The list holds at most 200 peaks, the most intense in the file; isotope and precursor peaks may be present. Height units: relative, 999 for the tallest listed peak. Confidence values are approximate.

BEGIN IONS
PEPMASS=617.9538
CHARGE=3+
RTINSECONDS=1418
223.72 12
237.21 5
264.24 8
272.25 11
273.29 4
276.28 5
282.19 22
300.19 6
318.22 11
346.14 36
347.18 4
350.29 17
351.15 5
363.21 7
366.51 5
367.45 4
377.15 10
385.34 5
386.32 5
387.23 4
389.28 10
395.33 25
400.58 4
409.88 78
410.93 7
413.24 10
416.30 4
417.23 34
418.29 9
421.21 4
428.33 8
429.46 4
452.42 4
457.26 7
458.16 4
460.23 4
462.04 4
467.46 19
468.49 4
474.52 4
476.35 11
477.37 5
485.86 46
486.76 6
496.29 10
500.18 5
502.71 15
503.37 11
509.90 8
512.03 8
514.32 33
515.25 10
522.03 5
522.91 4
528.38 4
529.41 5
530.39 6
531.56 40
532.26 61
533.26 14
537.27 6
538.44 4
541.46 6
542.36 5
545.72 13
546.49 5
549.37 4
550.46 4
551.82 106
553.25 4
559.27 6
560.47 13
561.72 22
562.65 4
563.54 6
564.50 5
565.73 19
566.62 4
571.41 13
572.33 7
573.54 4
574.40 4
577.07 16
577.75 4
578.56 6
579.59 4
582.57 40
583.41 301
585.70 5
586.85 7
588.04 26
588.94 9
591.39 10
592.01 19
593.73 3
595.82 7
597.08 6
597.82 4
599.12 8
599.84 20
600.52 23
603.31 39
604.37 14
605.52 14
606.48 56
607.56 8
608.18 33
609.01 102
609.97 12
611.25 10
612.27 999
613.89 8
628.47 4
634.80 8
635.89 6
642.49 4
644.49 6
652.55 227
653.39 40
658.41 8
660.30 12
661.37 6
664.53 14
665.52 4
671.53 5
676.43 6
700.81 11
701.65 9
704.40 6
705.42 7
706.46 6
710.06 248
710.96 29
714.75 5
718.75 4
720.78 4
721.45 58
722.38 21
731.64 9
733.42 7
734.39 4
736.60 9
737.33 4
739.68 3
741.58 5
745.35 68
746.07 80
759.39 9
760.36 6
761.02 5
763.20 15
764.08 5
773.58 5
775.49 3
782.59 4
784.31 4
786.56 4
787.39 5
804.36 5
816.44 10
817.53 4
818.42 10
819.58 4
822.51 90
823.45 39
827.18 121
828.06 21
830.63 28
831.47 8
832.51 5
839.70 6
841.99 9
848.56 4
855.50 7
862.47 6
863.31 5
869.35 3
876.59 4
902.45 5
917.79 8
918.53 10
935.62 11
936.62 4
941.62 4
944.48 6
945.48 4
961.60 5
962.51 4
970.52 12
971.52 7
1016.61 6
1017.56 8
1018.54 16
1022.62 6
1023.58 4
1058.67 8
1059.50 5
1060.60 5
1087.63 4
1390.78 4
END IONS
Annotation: 409.88 (y7(2+)); 652.55 (y12(2+)); 710.06 (y13(2+) +D); 745.35 (y14(2+) +A); 827.18 (y15(2+) +Y); 551.82 (y15(3+)); 346.14 (b3-NH3); 417.23 (b4-NH3); 603.31 (b6-NH3); 612.27 (precursor-H2O(3+)); 418.29 (b4-NH3 iso1); 604.37 (b6-NH3 iso1)
Likeliest peptide: QAYADAGLEDSGLDRDR (99%)
PTMs: none
Molecular formula: C75H118N24O31
Intensity explained: 45%
Backbone bonds with an ion: 5 of 16
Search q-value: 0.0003
Precursor neutral mass: 1850.840 Da
Order taken from the database: Q1-A2, A6-D10, S11-R17

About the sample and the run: Species sampled: Eubacterium limosum. For digestion, trypsin was used. Instrument | Orbitrap Fusion. Fragment masses are of low resolution, good to about 0.5 m/z.